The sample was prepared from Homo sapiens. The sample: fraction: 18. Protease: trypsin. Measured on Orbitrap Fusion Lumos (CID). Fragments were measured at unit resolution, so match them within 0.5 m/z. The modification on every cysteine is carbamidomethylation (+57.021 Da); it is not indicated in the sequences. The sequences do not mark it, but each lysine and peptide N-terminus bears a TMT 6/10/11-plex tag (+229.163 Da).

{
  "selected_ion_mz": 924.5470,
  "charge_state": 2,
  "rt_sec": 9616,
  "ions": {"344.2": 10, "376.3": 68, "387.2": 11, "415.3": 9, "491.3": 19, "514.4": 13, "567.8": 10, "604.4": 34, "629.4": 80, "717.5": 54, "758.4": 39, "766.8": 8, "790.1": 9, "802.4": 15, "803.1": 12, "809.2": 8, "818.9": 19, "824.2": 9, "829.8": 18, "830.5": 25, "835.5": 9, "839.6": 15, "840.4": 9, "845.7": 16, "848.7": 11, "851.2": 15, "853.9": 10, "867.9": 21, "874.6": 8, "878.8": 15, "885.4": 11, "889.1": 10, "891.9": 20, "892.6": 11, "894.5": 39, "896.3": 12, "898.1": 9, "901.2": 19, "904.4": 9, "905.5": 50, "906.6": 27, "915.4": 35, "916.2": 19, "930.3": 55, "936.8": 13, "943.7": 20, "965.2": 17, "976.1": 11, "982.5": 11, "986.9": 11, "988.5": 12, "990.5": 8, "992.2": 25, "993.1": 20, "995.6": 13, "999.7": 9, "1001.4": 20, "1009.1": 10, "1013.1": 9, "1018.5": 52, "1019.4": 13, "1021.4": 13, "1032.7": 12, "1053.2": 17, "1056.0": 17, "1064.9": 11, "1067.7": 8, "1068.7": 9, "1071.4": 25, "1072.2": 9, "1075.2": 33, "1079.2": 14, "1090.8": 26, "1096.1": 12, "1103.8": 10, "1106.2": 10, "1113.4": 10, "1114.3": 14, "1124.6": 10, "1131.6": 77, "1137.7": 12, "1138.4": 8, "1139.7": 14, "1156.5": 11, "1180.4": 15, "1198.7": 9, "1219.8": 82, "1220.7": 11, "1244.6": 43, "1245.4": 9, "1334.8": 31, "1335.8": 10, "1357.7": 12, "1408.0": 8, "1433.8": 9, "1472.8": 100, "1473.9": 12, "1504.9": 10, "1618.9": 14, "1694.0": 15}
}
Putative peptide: NAVDEFLLLLDK [very strong, 99%]
Elemental formula: C80[13C]8H144N16[15N]2O24; Precursor error: -0.8 ppm; Share of listed intensity explained: 51%; Backbone bonds with an ion: 11 of 11; Protein match: Mucosa-associated lymphoid tissue lymphoma translocation protein 1 (MALT1, Q9UDY8); Precursor neutral mass: 1847.079 Da; Residues whose order the peaks leave open: none
Ion assignments: b11 1472.8, y8 1219.8, b4 629.4, b8 1131.6, y1 376.3, y4 717.5, b7 1018.5, b6 905.5, b9 1244.6, b5 758.4, precursor-H2O 2+ 915.4, y3 604.4, y9 1334.8, b6 M+1 906.6, y7 1090.8, y5 830.5, y6 943.7, y2 491.3, b7 M+1 1019.4, b3 514.4, b11 M+1 1473.9, b10 1357.7, a2 387.2, y8 M+1 1220.7, y11 1504.9, b1 344.2, y9 M+1 1335.8, y10 1433.8, b2 415.3, b9 M+1 1245.4, a7 990.5